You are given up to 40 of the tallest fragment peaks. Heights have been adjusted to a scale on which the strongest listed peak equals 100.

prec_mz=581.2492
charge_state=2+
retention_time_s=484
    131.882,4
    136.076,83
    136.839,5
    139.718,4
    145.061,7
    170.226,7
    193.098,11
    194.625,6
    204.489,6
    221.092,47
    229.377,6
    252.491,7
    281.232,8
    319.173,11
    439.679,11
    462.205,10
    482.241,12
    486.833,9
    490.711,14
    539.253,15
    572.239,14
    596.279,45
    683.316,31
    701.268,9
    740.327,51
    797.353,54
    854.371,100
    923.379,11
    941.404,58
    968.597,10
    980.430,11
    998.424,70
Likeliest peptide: YGSGGGSGGYGSR
Confidence in the match: confident
Molecular formula: C47H68N16O19; Calculated mass: 1160.4847 Da; Precursor error: -0.7 ppm; Explained intensity: 88%; Backbone bonds with an ion: 10 of 12; Source protein: Heterogeneous nuclear ribonucleoprotein A3 (HNRNPA3, P51991); Organism: Homo sapiens; Order taken from the database: G11-R13
Fragment ions:
m/z 319.173: y3 +GSR
m/z 482.241: y4 +Y
m/z 539.253: y5 +G
m/z 596.279: y6 +G
m/z 683.316: y7 +S
m/z 740.327: y8 +G
m/z 797.353: y9 +G
m/z 854.371: y10 +G
m/z 941.404: y11 +S
m/z 998.424: y12 +G
m/z 221.092: b2 +YG
m/z 923.379: y11-H2O
m/z 462.205: y11-H2O(2+)
m/z 980.430: y12-H2O
m/z 490.711: y12-H2O(2+)
m/z 193.098: a2
m/z 572.239: prec-H2O(2+)
m/z 145.061: int. GS
m/z 136.076: immonium Y

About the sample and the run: Biological source: Homo sapiens. Sample conditions: run type: fraction series; strain: HEK293; material: cells; fraction: 18. Method used for fragmentation: HCD.